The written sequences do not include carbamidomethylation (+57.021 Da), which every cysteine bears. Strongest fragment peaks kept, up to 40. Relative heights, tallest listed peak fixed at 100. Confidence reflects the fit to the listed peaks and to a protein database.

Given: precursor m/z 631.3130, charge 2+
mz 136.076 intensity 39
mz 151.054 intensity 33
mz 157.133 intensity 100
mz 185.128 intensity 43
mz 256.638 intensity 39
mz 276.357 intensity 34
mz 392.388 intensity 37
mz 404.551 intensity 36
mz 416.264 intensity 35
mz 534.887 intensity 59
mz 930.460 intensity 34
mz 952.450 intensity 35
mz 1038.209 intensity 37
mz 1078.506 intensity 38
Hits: {"ALEETDRHYK": "low"}
Neutral mass: 1260.611 Da
Fragment matches: imm(Y) at 136.076, a2 at 157.133, b2 at 185.128, y7-H2O at 930.460, b8 at 952.450

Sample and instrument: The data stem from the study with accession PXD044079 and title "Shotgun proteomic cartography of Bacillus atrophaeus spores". The sample was prepared from Bacillus atrophaeus ATCC 9372. Conditions of this sample: strain: ATCC 9372; material: spores; extract: SDS-PAGE single band, trypsin digest. Proteolytic enzyme: trypsin. Instrument = Q Exactive HF.